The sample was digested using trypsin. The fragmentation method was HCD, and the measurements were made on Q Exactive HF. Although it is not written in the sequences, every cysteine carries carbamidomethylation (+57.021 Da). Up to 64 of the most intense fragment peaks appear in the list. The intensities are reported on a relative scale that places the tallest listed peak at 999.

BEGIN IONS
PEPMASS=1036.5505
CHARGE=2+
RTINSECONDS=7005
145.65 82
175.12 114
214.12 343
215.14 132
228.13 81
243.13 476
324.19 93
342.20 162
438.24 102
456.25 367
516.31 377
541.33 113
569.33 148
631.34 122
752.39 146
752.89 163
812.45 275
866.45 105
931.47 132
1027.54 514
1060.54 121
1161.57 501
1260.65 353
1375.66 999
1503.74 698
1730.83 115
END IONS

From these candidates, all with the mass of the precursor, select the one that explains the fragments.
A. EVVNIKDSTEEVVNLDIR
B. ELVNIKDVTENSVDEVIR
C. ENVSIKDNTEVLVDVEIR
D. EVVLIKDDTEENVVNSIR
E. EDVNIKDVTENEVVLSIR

Selected: B, ELVNIKDVTENSVDEVIR.

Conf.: 0.99
Interpreted peaks: 1375.66 -> y12, 1503.74 -> y13, 1027.54 -> p-H2O(2+), 1161.57 -> y10, 243.13 -> b2, 516.31 -> y4, 456.25 -> b4, 1260.65 -> y11, 214.12 -> int. VN, 812.45 -> b7, 752.89 -> y13(2+)+i, 342.20 -> b3, 569.33 -> b5, 752.39 -> y13(2+), 931.47 -> y8, 215.14 -> a2, 631.34 -> y5, 1060.54 -> y9, 175.12 -> y1, 541.33 -> a5, 438.24 -> b4-H2O, 324.19 -> b3-H2O, 228.13 -> int. NI